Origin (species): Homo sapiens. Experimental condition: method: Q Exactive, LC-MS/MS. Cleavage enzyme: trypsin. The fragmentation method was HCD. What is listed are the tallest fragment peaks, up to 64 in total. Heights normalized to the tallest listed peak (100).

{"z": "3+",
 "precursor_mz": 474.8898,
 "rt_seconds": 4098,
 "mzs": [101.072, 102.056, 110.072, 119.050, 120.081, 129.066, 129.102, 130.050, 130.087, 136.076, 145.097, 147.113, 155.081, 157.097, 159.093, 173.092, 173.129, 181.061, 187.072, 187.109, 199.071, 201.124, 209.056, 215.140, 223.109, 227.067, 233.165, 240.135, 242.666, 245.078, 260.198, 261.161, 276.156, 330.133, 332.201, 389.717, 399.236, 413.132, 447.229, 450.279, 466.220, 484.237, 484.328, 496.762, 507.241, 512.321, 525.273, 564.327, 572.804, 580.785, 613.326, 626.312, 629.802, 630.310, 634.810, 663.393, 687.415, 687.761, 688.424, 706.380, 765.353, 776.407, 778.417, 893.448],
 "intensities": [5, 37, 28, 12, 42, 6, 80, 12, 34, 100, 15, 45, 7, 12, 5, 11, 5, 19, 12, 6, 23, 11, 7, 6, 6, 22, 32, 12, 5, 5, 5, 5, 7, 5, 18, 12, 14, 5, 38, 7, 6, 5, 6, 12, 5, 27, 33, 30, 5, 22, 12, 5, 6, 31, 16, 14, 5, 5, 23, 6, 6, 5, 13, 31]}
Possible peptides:
1) EDEGVDDVNFRK: 0.99
Elemental formula: C59H91N17O24 | Calculated mass: 1421.6423 Da | Precursor mass error: +3.7 ppm | Matched intensity: 47% | Bond coverage: 9 of 11 | Organism: Homo sapiens | Observed mass: 1421.648 Da | Residues whose order the peaks leave open: E1-D2, F10-R11
Fragment ions: 102.056: a1, 120.081: immonium F, 129.102: y1-H2O, 130.087: y1-NH3, 147.113: y1, 227.067: b2-H2O, 245.078: b2, 332.201: y5++, 389.717: y6++, 413.132: b4-H2O, 447.229: y7++, 450.279: y3, 496.762: y8++, 525.273: y9++, 564.327: y4, 580.785: y10-H2O++, 663.393: y5, 778.417: y6, 893.448: y7